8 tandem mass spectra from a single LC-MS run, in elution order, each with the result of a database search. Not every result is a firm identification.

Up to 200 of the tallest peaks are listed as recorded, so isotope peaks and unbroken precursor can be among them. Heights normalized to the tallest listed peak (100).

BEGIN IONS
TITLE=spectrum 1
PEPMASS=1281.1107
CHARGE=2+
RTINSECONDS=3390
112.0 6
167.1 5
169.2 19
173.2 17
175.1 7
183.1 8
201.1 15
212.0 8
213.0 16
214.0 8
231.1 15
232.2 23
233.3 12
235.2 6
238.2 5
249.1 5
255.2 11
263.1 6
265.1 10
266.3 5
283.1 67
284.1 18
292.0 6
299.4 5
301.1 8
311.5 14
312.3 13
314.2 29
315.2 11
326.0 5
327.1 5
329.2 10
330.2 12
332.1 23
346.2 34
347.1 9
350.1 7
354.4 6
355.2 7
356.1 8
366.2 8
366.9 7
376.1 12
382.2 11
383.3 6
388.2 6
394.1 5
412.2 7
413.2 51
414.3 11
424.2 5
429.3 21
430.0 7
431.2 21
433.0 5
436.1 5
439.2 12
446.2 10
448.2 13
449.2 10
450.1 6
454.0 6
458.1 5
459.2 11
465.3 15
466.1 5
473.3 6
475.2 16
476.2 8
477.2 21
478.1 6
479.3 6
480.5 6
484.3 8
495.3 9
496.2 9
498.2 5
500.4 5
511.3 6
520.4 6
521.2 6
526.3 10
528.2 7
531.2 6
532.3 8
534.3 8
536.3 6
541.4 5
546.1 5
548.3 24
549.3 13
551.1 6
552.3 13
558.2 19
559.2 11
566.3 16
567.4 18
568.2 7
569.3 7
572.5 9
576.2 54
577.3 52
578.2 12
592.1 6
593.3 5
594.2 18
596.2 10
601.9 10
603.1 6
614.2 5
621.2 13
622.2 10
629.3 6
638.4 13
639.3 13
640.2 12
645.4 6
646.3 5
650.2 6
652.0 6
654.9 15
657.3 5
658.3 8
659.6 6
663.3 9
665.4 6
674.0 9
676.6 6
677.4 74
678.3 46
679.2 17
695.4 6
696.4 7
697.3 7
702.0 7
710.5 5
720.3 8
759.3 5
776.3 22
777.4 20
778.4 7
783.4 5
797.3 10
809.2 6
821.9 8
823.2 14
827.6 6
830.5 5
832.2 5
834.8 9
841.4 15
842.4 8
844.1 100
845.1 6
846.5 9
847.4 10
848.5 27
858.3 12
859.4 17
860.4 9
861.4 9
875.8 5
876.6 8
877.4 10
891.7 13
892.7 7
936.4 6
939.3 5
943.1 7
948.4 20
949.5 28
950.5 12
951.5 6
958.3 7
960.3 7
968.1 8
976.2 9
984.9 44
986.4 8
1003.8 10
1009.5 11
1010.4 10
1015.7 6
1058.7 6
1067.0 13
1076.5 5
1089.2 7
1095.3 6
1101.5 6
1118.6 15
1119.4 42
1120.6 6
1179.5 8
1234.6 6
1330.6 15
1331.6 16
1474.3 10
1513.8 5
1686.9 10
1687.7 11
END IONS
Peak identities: a(2) 173.2, y(1) 175.1, b(2)-H2O 183.1, b(2) 201.1, y(2) 232.2, y(3)-NH3 329.2, b(3) 330.2, y(3) 346.2, b(4)-H2O 413.2, b(4)-H2O isotope 414.3, b(4) 431.2, y(4) 475.2, a(5) 566.3, y(5) 576.2, b(5) 594.2, a(6) 663.3, y(6) 677.4, y(7) 776.3, y(8) 847.4, b(8)-H2O 858.3, b(8)-NH3 859.4, b(8)-NH3 isotope 860.4, y(9) 948.4, y(20)++ 984.9, y(11)-NH3 1101.5, y(11) 1118.6, y(13) 1330.6
Sequence: VTETYPANPNGSPN[Deamidated]GITAVTTENGR (prob. 50%) or VTETYPANPNGSPNGITAVTTEN[Deamidated]GR (prob. 30%) or VTETYPAN[Deamidated]PNGSPNGITAVTTENGR (prob. 5%)
The site of the modification is ambiguous.

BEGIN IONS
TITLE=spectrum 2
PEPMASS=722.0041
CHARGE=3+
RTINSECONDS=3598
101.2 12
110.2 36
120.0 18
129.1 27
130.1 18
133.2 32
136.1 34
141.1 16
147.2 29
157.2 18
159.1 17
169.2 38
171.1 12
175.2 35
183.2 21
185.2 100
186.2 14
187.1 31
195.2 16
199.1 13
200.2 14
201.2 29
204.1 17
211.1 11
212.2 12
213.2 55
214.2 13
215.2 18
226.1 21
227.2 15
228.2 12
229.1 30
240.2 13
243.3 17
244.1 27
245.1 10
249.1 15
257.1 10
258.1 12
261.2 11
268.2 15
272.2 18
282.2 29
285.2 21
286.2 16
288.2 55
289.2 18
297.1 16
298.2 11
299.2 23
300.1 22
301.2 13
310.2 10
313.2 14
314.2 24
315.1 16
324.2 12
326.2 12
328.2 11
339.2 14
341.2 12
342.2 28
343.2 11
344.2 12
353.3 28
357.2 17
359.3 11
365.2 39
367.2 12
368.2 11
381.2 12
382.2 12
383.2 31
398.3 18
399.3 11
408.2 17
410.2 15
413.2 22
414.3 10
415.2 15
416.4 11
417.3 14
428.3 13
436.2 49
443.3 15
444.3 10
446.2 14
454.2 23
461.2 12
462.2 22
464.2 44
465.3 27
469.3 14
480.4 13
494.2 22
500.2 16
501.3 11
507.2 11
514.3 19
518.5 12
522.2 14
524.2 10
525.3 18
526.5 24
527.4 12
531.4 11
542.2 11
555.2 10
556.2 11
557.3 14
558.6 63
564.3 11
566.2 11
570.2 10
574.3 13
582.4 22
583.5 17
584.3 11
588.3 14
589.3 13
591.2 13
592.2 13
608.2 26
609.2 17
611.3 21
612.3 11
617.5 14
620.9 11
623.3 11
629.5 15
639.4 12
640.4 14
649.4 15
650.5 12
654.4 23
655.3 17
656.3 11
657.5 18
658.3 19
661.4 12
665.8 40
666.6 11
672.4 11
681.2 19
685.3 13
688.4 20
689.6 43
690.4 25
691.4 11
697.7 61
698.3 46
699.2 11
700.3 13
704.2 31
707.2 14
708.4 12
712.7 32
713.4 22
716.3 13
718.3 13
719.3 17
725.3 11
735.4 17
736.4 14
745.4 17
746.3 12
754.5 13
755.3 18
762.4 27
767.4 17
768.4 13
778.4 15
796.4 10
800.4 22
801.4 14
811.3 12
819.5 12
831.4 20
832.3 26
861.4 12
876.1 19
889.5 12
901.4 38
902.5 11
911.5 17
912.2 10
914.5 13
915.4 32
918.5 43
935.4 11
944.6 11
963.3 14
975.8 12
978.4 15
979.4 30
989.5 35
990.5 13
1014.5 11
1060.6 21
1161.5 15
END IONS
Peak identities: immonium H 110.2, immonium F 120.0, immonium Y 136.1, y(1) 175.2, a(2) 185.2, b(2) 213.2, b(3) 342.2, b(4) 413.2, y(4) 494.2, y(5) 608.2, y(10)++ 620.9, y(11)++ 649.4, y(12)++ 697.7, y(6) 745.4, y(14)++ 819.5, y(15)++ 876.1, y(16)++ 911.5
Sequence: IVEALENPGGFYQHNGM[Oxidation]DR selected as M+1 (prob. 99%)
Elemental formula: C93H139N27O31S
Cleavages seen: 11 of 18

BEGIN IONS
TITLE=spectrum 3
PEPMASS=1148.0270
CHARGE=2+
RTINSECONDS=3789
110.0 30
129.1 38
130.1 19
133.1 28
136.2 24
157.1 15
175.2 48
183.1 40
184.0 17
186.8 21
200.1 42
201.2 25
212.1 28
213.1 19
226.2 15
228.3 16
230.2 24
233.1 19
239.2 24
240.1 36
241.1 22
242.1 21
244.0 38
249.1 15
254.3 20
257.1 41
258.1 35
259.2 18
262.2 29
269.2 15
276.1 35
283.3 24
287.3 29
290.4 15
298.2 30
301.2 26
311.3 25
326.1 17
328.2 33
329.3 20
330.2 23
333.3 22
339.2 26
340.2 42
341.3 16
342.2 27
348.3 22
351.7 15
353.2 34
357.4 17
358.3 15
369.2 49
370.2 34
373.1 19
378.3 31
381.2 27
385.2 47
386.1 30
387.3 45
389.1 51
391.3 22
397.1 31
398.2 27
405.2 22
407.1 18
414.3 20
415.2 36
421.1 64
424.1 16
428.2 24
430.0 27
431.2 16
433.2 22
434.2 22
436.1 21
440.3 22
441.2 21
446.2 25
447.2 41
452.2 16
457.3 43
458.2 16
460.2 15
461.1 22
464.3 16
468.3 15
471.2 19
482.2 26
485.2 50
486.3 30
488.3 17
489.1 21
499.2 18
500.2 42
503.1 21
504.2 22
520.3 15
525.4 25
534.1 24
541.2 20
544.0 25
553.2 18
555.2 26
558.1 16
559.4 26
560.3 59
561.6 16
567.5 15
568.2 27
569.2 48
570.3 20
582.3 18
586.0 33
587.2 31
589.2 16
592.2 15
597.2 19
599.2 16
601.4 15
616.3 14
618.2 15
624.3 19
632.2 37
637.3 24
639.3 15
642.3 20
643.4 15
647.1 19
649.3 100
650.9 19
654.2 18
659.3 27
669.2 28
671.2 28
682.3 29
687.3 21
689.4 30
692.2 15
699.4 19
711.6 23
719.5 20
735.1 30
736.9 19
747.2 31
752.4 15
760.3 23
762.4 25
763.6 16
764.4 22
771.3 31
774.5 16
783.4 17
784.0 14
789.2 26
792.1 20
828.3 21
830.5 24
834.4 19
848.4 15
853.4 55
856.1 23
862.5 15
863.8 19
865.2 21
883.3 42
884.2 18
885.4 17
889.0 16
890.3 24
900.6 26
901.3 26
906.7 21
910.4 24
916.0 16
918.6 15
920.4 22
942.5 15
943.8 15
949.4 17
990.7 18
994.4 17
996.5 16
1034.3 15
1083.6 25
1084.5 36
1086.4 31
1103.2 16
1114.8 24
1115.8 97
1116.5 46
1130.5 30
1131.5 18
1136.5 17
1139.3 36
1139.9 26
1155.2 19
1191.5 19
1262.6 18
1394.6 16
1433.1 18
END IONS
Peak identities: y(1)-H2O 129.1, b(2)-NH3 183.1, b(2) 200.1, y(2) 262.2, b(3) 328.2, y(3) 333.3, y(4) 447.2, b(4) 457.3, b(4) isotope 458.2, y(5) 560.3, b(5)-H2O 568.2, b(5)-NH3 569.2, b(5)-NH3 isotope 570.3, b(6)-NH3 682.3, y(6) 689.4, b(6) 699.4, y(7) 760.3, b(7)-NH3 783.4, b(8) 901.3, p-NH3++ 1139.3, y(11) 1191.5, y(12) 1262.6
Sequence: AQQEEITTMADQSTAELNADK selected as M+1 (prob. 99%)
Elemental formula: C92H152N26O40S
Cleavages seen: 13 of 20

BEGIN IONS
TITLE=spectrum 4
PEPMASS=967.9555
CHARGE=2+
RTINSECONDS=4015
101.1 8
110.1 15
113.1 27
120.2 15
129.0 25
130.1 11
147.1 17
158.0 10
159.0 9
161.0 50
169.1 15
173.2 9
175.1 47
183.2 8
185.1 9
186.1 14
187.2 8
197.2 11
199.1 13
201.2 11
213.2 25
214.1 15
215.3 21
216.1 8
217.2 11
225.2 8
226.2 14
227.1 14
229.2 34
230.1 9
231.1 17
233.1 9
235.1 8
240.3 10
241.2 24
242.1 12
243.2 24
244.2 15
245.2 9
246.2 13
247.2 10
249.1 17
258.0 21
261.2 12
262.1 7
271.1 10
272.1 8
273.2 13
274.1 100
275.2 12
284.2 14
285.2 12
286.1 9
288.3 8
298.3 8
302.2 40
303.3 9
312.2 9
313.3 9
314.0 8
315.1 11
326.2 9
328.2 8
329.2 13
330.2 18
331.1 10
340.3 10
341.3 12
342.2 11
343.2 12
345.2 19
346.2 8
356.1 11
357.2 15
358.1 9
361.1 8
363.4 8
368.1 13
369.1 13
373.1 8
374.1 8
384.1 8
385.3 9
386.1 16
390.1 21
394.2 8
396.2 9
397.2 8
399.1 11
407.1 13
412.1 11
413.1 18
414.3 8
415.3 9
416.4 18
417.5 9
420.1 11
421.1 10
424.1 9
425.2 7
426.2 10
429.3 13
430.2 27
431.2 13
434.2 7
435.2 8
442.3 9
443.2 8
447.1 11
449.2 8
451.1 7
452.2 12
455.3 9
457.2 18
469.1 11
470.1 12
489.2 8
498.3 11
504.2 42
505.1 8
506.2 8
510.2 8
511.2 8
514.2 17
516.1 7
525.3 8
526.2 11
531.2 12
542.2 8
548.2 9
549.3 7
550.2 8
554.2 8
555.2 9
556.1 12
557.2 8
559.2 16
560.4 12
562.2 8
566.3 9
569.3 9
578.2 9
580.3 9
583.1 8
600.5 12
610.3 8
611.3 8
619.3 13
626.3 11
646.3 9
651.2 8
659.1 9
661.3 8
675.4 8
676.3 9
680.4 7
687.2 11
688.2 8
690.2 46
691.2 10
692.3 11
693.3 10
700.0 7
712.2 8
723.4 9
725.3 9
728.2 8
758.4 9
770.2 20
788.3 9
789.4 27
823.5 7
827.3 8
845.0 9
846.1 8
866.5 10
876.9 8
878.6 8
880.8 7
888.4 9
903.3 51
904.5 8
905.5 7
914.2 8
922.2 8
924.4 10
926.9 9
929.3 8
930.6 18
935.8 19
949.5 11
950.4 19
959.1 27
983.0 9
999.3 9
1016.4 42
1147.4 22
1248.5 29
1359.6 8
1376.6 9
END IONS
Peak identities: y(1)-NH3 158.0, a(1) 161.0, y(1) 175.1, a(2) 274.1, b(2) 302.2, y(4)-NH3 373.1, y(4) 390.1, b(3)-H2O 412.1, b(3)-NH3 413.1, b(3) 430.2, y(5) 504.2, y(5) isotope 505.1, a(4) 531.2, b(4)-NH3 542.2, b(4) 559.2, y(6) 619.3, b(5) 687.2, y(7) 690.2, y(7) isotope 691.2, b(6)-H2O 770.2, b(6) 788.3, y(9) 903.3, y(9) isotope 904.5, p-H2O++ 959.1, y(10) 1016.4, y(11) 1147.4, y(12) 1248.5, y(13)-NH3 1359.6, y(13) 1376.6
Sequence: [Carbamidomethyl]-MIQEQTMLNVADNSGAR (prob. 65%) or M[Carbamidomethyl]IQEQTMLNVADNSGAR (prob. 5%)
The site of the modification is ambiguous.

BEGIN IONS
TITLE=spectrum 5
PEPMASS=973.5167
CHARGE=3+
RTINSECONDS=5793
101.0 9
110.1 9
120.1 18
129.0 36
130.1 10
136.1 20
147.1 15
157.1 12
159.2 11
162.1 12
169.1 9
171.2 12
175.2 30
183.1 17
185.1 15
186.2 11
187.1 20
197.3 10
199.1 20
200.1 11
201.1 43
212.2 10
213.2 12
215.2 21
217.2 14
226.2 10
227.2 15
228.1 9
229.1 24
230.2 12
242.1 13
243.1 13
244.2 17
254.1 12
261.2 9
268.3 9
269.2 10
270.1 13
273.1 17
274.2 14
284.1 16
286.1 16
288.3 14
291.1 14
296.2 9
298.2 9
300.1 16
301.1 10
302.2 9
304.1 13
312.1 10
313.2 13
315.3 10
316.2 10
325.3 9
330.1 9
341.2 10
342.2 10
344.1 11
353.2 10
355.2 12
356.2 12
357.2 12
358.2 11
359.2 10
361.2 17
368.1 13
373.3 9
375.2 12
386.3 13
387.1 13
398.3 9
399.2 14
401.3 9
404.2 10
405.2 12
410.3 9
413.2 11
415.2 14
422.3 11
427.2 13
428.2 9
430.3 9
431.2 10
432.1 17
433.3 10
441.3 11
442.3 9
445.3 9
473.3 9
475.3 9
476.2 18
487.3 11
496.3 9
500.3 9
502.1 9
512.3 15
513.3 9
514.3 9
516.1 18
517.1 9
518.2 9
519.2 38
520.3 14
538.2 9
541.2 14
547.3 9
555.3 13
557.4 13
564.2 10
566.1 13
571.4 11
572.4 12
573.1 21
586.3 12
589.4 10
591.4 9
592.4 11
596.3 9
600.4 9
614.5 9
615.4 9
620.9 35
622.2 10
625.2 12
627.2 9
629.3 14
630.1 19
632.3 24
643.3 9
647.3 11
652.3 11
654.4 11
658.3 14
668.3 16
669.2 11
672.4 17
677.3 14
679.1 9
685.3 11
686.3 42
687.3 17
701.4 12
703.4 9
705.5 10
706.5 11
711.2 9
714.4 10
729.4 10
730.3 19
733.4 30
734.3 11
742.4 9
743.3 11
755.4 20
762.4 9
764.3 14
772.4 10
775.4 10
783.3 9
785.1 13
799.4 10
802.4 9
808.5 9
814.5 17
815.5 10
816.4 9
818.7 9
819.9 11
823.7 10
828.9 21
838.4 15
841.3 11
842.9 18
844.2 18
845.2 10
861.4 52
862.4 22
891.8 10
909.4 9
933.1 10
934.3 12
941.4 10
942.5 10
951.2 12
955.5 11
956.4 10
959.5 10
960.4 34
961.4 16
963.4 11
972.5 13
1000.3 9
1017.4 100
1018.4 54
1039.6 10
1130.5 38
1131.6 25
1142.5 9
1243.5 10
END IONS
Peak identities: y(1) 175.2, a(2) 201.1, b(2) 229.1, b(3) 300.1, y(2) 304.1, y(3) 361.2, b(4) or y(4)-NH3 415.2, y(4) 432.1, y(5) 519.2, y(5) isotope 520.3, y(6) 632.3, b(7) 686.3, b(7) isotope 687.3, y(7) 733.4, y(7) isotope 734.3, y(8) 861.4, y(8) isotope 862.4, b(18)++ 951.2, y(9) 960.4, y(9) isotope 961.4, y(10) 1017.4, y(10) isotope 1018.4, y(11) 1130.5, y(11) isotope 1131.6
Sequence: DIADTGLKPVM[Oxidation]TLSSEIIGVQTLSAGER selected as M+1 (prob. 99%)
Elemental formula: C124H213N33O45S
Cleavages seen: 14 of 27

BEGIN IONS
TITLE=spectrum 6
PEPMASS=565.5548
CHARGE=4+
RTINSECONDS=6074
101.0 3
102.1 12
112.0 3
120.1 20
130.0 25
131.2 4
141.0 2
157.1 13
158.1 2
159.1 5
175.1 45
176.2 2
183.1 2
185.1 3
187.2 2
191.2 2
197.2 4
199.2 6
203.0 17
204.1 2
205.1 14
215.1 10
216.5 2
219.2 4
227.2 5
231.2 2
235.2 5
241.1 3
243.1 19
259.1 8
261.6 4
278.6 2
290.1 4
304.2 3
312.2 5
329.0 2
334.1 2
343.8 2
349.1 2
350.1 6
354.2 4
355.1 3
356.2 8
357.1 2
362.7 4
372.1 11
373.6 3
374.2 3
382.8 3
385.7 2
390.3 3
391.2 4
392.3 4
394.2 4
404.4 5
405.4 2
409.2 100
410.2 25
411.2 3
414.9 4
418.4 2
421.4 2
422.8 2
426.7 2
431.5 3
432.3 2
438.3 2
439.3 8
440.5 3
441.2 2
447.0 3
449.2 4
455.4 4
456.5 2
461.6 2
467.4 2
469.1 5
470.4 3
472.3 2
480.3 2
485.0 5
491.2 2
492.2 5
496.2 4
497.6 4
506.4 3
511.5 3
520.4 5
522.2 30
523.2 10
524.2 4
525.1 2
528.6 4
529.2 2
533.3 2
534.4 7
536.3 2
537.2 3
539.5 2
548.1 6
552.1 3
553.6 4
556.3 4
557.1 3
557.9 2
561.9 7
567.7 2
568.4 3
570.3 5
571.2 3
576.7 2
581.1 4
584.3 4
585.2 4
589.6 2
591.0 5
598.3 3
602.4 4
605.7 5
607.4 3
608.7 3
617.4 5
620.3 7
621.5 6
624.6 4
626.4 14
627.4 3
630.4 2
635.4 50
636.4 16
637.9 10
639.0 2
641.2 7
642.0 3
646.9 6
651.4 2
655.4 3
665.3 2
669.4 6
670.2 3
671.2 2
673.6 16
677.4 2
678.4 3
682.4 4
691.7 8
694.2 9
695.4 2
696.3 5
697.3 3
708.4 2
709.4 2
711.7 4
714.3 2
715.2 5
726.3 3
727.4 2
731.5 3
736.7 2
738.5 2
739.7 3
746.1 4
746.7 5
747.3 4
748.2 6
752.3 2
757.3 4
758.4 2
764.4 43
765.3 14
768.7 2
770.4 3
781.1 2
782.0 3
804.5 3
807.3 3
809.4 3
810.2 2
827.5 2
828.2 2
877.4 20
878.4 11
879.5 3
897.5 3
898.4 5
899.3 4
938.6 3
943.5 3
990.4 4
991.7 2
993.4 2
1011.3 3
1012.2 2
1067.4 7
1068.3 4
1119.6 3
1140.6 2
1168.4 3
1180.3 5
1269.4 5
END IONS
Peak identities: b(2)++ 102.1, y(1)-H2O 157.1, y(1) 175.1, b(2) 203.0, y(3)++ 205.1, y(2) 312.2, y(3) 409.2, y(3) isotope 410.2, y(4) 522.2, y(4) isotope 523.2, b(11)-H2O++ 626.4, y(5) 635.4, y(5) isotope 636.4, b(12)++ 691.7, y(6) 764.4, y(6) isotope 765.3, y(7) 877.4, y(7) isotope 878.4, b(8) 898.4, y(9) 1119.6, b(10) 1140.6
Sequence: TTNTHTLQ[Deamidated]IEEILELLPHR (prob. 50%) or TTN[Deamidated]THTLQIEEILELLPHR (prob. 45%)
The site of the modification is ambiguous.

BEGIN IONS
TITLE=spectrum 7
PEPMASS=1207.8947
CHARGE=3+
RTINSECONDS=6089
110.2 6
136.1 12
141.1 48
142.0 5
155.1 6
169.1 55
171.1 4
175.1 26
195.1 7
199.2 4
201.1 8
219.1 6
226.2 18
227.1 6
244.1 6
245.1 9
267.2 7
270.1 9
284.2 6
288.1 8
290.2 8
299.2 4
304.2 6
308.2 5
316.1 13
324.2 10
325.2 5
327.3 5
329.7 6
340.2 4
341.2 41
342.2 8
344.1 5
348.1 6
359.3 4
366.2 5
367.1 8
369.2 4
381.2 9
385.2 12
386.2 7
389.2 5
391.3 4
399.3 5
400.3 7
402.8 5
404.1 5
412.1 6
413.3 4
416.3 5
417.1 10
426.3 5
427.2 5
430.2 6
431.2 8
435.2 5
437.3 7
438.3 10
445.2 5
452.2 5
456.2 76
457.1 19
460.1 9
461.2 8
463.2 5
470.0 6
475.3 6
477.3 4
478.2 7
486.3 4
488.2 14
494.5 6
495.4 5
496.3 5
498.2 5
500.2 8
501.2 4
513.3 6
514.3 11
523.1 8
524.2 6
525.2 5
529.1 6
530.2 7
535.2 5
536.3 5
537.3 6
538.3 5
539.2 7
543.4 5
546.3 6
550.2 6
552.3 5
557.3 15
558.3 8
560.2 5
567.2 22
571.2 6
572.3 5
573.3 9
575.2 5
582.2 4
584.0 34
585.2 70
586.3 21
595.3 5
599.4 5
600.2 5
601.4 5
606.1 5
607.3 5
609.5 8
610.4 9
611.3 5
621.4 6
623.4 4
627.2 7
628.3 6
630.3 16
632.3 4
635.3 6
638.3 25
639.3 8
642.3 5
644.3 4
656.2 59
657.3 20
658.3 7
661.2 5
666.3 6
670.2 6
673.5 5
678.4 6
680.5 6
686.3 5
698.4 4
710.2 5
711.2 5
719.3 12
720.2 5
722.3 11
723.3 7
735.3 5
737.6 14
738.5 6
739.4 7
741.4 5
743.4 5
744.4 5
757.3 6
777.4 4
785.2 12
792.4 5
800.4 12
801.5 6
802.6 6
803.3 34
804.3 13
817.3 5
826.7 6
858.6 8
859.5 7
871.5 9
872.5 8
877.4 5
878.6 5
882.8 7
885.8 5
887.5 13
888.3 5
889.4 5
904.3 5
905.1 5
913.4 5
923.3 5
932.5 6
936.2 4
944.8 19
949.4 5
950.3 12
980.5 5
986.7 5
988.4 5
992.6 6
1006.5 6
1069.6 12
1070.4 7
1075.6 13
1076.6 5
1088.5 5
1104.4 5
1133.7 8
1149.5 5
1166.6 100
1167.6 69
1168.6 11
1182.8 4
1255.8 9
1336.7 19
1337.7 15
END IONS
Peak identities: immonium Y 136.1, a(2) 141.1, b(2) 169.1, y(1) 175.1, b(3) 226.2, y(2) 290.2, b(4) 341.2, y(3)-H2O 385.2, b(5) 456.2, b(5) isotope 457.1, y(4) 460.1, a(6) or b(10)++ 557.3, b(6)-H2O 567.2, y(5) 573.3, y(12)++ 584.0, b(6) 585.2, b(6) isotope 586.3, y(6) 630.3, b(7)-H2O 638.3, b(7)-H2O isotope 639.3, b(7) 656.2, b(7) isotope 657.3, y(15)++ 737.6, y(7) 743.4, b(8)-H2O 785.2, y(8) 800.4, y(8) isotope 801.5, b(8) 803.3, b(8) isotope 804.3, y(9) 871.5, y(19)++ or b(17)-H2O++ 944.8, b(9) 950.3, y(11) 1069.6, y(11) isotope 1070.4, y(21)++ 1075.6, y(12) 1166.6, y(12) isotope 1167.6, y(14) or y(25)++ 1336.7
Sequence: [Delta:H(2)C(2)]-AAGDDEAM[Oxidation]FYDEDYVTALEHGLPPTAGLGIGIDR (prob. 90%)
Cleavages seen: 20 of 33

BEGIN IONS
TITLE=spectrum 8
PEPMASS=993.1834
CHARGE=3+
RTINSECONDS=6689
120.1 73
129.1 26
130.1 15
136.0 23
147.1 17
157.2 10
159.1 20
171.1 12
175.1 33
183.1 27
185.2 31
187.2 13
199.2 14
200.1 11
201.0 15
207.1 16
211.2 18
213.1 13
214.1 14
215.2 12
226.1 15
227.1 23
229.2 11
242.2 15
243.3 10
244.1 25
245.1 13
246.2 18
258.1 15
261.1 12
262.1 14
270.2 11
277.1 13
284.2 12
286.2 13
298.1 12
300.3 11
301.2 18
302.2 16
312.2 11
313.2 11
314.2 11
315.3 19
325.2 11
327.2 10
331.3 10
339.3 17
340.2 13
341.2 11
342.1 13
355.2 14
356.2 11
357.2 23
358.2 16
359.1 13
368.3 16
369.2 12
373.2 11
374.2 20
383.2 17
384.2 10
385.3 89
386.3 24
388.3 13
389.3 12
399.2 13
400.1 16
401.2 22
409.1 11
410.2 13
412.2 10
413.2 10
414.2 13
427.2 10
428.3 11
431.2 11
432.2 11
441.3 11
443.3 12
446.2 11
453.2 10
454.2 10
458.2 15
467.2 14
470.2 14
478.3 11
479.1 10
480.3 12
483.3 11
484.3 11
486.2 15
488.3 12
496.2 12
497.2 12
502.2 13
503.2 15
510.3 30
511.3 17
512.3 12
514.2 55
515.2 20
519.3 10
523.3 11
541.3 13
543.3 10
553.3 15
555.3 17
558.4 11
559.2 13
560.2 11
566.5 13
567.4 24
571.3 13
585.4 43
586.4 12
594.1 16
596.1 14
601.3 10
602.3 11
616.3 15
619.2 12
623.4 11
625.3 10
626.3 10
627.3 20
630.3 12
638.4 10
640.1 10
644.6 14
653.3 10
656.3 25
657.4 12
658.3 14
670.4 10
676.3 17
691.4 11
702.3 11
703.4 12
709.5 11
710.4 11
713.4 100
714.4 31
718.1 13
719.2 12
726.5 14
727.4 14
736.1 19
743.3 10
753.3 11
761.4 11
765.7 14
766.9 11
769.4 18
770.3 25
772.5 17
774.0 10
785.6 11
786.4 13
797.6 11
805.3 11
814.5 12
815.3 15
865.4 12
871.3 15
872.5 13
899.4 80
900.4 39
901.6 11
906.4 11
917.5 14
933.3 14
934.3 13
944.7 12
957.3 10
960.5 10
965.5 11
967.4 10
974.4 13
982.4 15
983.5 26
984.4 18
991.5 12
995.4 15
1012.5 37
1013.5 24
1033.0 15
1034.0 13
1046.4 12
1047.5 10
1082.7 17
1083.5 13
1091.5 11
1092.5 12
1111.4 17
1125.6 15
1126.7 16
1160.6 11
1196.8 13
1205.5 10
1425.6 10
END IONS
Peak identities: immonium F 120.1, immonium W 159.1, y(1) 175.1, b(2) 242.2, y(2)-H2O 270.2, y(3) 385.3, y(3) isotope 386.3, b(4)-NH3 486.2, b(4) 503.2, y(4) 514.2, y(4) isotope 515.2, y(5) 585.4, y(5) isotope 586.4, y(6)-H2O 638.4, y(6) 656.3, y(7) 713.4, y(7) isotope 714.4, b(7)-NH3 769.4, b(7) 786.4, y(8) 899.4, y(8) isotope 900.4, b(8) 933.3, y(9) 1012.5, y(9) isotope 1013.5, y(10) 1125.6, y(21)++ 1160.6, b(22)++ 1196.8
Sequence: KLNM[Oxidation]GPEFLSAFTVGDQLLWGAAEPLR selected as M+1 (prob. 98%)
Elemental formula: C136H210N34O39S
Cleavages seen: 14 of 26

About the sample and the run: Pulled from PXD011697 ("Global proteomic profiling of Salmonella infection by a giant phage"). Derived from Salmonella phage SPN3US. Sample conditions: material: cells; medium: M9CA medium with glucose. Cleaved with trypsin. Measurements were performed with Orbitrap Fusion Lumos as the instrument. Fragments were measured at unit resolution, so match them within 0.5 m/z.